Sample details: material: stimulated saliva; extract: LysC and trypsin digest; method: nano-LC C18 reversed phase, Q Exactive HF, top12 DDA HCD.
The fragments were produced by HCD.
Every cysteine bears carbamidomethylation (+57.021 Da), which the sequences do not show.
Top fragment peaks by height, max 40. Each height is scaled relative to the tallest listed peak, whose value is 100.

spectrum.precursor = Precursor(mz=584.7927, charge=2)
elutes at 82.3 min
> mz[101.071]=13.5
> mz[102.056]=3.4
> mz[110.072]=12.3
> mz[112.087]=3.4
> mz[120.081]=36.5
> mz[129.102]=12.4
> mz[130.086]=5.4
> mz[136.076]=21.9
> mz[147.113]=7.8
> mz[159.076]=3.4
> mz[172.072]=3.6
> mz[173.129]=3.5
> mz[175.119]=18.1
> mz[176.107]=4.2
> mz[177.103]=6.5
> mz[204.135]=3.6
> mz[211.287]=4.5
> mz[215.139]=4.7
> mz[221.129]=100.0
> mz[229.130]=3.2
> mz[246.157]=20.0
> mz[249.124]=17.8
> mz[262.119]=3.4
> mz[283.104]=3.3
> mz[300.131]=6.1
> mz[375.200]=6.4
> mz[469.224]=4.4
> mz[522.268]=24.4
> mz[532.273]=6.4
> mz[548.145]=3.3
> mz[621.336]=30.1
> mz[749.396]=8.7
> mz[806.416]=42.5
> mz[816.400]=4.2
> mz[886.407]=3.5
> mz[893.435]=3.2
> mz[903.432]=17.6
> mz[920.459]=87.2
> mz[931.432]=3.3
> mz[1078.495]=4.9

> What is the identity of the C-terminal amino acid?
It is arginine (R).

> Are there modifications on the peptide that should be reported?
Yes. What should be reported: deamidation on Q8.

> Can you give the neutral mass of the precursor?
Using (m/z − 1.00728) × 2, the mass is 1167.571 Da.

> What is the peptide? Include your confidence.
TFNGQVFQ[+0.9840]AR - high

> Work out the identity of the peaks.
175.119 [y_1 +R]; 246.157 [y_2 +A]; 375.200 [y_3 +Q[+0.9840]]; 522.268 [y_4 +F]; 621.336 [y_5 +V]; 749.396 [y_6 +Q]; 806.416 [y_7 +G]; 920.459 [y_8 +N]; 249.124 [b_2 +TF]; 229.130 [y_2-NH3]; 903.432 [y_8-NH3]; 221.129 [a_2]; 172.072 [int(NG)]; 262.119 [int(FN)]; 300.131 [int(NGQ)]; 101.071 [Q immonium]; 112.087 [R-NH3 immonium]; 120.081 [F immonium]

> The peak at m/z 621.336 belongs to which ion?
The peak at m/z 621.336 belongs to y_5, i.e. the last 5 residues (VFQAR), charge 1+.

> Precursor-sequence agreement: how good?
Error in ppm: +3.1 (calculated m/z 584.7909).